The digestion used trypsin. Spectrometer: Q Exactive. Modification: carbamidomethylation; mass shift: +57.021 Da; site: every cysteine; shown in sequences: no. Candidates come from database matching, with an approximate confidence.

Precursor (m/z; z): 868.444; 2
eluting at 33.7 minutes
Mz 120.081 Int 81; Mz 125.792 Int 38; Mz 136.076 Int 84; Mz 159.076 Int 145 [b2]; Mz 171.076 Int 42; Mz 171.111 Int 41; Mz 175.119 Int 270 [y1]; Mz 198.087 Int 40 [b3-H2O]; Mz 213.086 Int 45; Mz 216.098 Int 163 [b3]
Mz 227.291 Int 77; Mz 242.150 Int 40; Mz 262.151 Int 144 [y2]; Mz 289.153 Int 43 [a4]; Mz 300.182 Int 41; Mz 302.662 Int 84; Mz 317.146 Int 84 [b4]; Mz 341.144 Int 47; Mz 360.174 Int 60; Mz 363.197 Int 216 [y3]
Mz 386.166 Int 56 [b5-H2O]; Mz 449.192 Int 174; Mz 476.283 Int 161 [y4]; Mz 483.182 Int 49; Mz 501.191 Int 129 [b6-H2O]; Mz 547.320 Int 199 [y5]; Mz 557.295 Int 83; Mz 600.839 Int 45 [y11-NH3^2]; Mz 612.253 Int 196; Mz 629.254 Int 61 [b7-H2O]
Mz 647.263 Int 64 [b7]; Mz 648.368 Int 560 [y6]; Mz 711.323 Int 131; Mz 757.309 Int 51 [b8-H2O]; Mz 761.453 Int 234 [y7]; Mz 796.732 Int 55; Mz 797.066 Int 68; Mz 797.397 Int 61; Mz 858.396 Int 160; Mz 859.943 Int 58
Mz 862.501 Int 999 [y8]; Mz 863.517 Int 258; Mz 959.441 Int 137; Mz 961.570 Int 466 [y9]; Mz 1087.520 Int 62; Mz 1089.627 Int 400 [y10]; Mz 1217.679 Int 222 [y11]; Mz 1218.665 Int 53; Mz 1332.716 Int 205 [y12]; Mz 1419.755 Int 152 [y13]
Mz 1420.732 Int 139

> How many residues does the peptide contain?
Number of residues: 17.

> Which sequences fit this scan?
TGGTSDQQVTITALTSR
Assignment confidence: very high
Competing matches: none

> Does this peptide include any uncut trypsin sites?
Count: 0.

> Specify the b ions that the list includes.
b2, b3, b4 and b7.

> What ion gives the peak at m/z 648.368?
m/z 648.368, ion y6, the last 6 residues (TALTSR), charge 1+.

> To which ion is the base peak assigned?
For m/z 862.501, the assignment is y8: the last 8 residues (TITALTSR), charge 1+.